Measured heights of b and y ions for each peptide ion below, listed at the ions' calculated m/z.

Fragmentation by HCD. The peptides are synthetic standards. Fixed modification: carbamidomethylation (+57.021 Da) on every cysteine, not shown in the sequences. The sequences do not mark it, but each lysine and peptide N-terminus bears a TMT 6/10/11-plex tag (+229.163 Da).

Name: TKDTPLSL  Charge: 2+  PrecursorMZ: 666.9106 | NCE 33
[219.1339,9%] (y2)
[331.2179,4%] (b1)
[429.2708,14%] (y4)
[452.7788,46%] (b4(2+))
[501.3052,7%] (b5(2+))
[501.8053,4%] (y7(2+))
[530.3184,12%] (y5)
[557.8472,100%] (b6(2+))
[601.3633,72%] (b7(2+))
[803.5027,23%] (b3)
[904.5504,16%] (b4)
[1002.6033,5%] (y7)
[1114.6873,4%] (b6)

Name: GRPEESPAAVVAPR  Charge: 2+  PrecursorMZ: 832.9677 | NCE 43
[175.1190,32%] (y1)
[272.1717,29%] (y2)
[287.1917,12%] (b1)
[343.2088,13%] (y3)
[442.2773,8%] (y4)
[443.2928,19%] (b2)
[491.7614,6%] (b7(2+))
[527.2800,48%] (b8(2+))
[541.3456,4%] (y5)
[562.7985,100%] (b9(2+))
[563.2986,28%] (y11(2+))
[612.3327,47%] (b10(2+))
[661.8669,9%] (b11(2+))
[669.3881,8%] (b4)
[697.3855,4%] (b12(2+))
[745.9119,2%] (b13(2+))
[780.4727,13%] (y8)
[798.4307,7%] (b5)
[867.5047,15%] (y9)
[885.4628,3%] (b6)
[996.5472,8%] (y10)
[1053.5526,4%] (b8)
[1124.5897,16%] (b9)
[1125.5898,7%] (y11)
[1222.6426,19%] (y12)
[1223.6582,14%] (b10)
[1393.7637,3%] (b12)

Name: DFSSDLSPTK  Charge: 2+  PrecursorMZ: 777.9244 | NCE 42
[345.1971,100%] (b1)
[376.2757,45%] (y1)
[477.3234,9%] (y2)
[492.2656,19%] (b2)
[574.3762,44%] (y3)
[579.2976,13%] (b3)
[661.4082,17%] (y4)
[666.3297,6%] (b4)
[774.4922,8%] (y5)
[781.3566,70%] (b5)
[889.5192,2%] (y6)
[894.4406,11%] (b6)
[976.5513,2%] (y7)
[981.4727,8%] (b7)
[1063.5833,1%] (y8)

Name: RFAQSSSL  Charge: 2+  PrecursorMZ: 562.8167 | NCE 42
[132.1019,78%] (y1)
[219.1339,100%] (y2)
[366.7213,69%] (b4(2+))
[386.2713,27%] (b1)
[410.2374,46%] (b5(2+))
[453.7534,53%] (b6(2+))
[497.2694,55%] (b7(2+))
[533.3397,14%] (b2)
[604.3768,55%] (b3)
[732.4354,28%] (b4)
[906.4995,16%] (b6)